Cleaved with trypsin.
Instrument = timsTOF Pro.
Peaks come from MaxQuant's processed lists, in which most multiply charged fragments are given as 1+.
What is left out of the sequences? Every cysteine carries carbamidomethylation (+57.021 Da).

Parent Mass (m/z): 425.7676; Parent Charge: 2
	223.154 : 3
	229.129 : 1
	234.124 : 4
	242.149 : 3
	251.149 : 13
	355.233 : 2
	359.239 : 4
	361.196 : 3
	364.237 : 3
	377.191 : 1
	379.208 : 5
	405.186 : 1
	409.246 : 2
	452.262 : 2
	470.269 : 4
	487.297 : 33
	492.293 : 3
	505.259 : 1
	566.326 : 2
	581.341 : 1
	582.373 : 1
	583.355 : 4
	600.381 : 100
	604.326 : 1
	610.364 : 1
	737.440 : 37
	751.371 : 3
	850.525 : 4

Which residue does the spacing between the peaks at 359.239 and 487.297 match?
With a residue mass of 128.059, glutamine (Q) matches the gap of 128.058.

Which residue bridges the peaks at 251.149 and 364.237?
The two peaks differ by 113.088; this matches leucine or isoleucine (L/I), residue mass 113.084.

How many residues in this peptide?
7 amino acid residues.

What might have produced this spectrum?
LHIQLAR
How sure: 0.95
Other candidates: nothing close

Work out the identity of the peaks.
223.154 (a2), 229.129 (y2-17), 242.149 (IQ internal), 251.149 (b2), 355.233 (IQL internal), 359.239 (y3), 364.237 (b3), 379.208 (HIQ internal), 470.269 (y4-17), 487.297 (y4), 492.293 (b4), 583.355 (y5-17), 600.381 (y5), 737.440 (y6), 850.525 (prec)

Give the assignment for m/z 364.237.
The ion b3 gives the peak at m/z 364.237; it corresponds to the first 3 residues (LHI), charge 1+.

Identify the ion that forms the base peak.
m/z 600.381 represents y5, namely the last 5 residues (IQLAR), charge 1+.

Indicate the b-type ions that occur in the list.
b2, b3 and b4.